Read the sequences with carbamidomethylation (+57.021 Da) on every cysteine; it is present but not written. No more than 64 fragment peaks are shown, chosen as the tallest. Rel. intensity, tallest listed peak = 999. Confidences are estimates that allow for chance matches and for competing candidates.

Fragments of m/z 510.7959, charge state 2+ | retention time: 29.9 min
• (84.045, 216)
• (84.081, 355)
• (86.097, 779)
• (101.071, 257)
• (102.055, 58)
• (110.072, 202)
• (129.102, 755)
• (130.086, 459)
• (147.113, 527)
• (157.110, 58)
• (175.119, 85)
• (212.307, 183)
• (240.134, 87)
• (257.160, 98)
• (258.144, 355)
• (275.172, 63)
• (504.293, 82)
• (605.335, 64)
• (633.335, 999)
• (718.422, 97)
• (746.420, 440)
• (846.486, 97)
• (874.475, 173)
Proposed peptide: RLAYEIQK
Conf.: 99%
Monoisotopic mass: 1019.5764 Da; Mass error: +0.8 ppm; Share of listed intensity explained: 90%; Backbone bonds with an ion: 4 of 7; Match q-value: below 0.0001; Observed mass: 1019.577 Da; Order not shown by the fragments: R1-Y4
Peak assignments: 84.045 = imm(E-H2O), 84.081 = imm(K-NH3), 86.097 = imm(L/I), 101.071 = imm(Q), 102.055 = imm(E), 129.102 = y1-H2O, 130.086 = y1-NH3, 147.113 = y1, 257.160 = y2-H2O, 258.144 = y2-NH3, 275.172 = y2, 504.293 = b4, 633.335 = b5, 718.422 = a6, 746.420 = b6, 846.486 = a7, 874.475 = b7

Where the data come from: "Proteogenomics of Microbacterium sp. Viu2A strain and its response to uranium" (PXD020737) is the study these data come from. Organism(s): Microbacterium sp. Recorded for this sample: strain: Viu2A. The protein sample was treated with trypsin for digestion. Which instrument? Q Exactive HF.